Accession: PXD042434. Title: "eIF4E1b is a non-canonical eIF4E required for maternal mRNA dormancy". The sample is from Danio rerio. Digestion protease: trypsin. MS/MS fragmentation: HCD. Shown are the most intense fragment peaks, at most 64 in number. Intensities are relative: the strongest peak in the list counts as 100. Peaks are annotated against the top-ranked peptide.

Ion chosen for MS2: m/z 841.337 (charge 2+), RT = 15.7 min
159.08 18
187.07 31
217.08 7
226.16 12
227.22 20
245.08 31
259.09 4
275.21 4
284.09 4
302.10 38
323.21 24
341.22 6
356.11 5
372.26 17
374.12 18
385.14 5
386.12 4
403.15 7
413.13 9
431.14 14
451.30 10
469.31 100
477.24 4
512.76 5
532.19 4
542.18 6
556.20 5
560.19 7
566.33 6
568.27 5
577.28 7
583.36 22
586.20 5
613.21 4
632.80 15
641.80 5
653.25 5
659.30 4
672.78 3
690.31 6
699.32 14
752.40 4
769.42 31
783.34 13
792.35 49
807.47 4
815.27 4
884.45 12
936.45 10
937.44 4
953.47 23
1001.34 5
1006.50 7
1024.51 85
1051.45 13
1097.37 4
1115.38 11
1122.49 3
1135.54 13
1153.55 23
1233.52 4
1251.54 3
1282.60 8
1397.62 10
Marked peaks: 275.21 [y2 +KK], 372.26 [y3 +P], 469.31 [y4 +P], 583.36 [y5 +N], 769.42 [y7 +GE], 884.45 [y8 +D], 1051.45 [y9 +S(+79.97)], 1122.49 [y10 +A], 1251.54 [y11 +E], 187.07 [b2 +GE], 302.10 [b3 +D], 431.14 [b4 +E], 560.19 [b5 +E], 451.30 [y4-H2O], 566.33 [y5-NH3], 752.40 [y7-NH3], 953.47 [y9-H3PO4], 477.24 [y9-H3PO4²⁺], 1024.51 [y10-H3PO4], 512.76 [y10-H3PO4²⁺], 1153.55 [y11-H3PO4], 1233.52 [y11-H2O], 577.28 [y11-H3PO4²⁺], 1282.60 [y12-H3PO4], 641.80 [y12-H3PO4²⁺], 1397.62 [y13-H3PO4], 699.32 [y13-H3PO4²⁺], 284.09 [b3-H2O], 413.13 [b4-H2O], 542.18 [b5-H2O], 613.21 [b6-H2O], 815.27 [b8-H3PO4], 1001.34 [b10-H3PO4], 1115.38 [b11-H3PO4], 159.08 [a2], 403.15 [a4], 532.19 [a5], 792.35 [precursor-H3PO4²⁺], 217.08 [ED-CO internal], 226.16 [PK internal], 245.08 [ED internal], 259.09 [EE internal], 323.21 [PPK internal], 356.11 [EDE-H2O internal], 374.12 [EDE internal]
Assignment: GEDEEAS(+79.97)DGENPPKK (almost certain)
PTMs: phosphorylation on S7 | Formula: C64H101N18O33P | Bonds covered: 11 of 14 | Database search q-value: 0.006 | Source protein: Nucleoplasmin (npm2b, B2CQD3) | Protein positions: 158-172 | Taxon: Danio rerio | Observed mass: 1680.659 Da